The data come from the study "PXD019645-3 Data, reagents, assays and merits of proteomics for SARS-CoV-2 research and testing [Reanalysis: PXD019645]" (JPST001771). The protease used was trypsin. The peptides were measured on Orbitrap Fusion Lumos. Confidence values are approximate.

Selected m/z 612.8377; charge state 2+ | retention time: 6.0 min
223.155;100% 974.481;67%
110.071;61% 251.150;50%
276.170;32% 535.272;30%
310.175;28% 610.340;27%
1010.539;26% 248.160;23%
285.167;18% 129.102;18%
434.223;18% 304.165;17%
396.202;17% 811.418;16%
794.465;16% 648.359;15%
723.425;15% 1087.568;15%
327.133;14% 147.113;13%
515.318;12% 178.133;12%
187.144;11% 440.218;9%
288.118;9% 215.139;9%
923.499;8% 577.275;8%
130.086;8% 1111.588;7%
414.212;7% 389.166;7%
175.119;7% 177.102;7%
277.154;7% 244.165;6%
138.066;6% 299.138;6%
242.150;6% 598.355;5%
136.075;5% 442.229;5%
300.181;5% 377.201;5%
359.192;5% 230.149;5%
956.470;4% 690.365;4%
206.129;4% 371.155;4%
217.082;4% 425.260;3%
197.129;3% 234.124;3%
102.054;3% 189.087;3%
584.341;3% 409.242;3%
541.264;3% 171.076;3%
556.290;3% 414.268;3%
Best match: ITSEAIGQLHR (99%)
Molecular formula: C52H89N17O17
Calculated mass: 1223.6622 Da
Mass error: -1.1 ppm
Cleavages seen: 8 of 10
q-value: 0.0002
Stretches of unproven order: G7-Q8, L9-H10
Fragment assignments:
102.05: immonium E
110.07: immonium H
175.12: y1+
187.14: a2+
197.13: b2-H2O+
215.14: b2+
242.15: int AIG
288.12: int SEA
389.17: int TSEA
425.26: y3+
556.29: y10++
610.34: y5+
723.43: y6+
794.47: y7+
923.50: y8+
1010.54: y9+
1111.59: y10+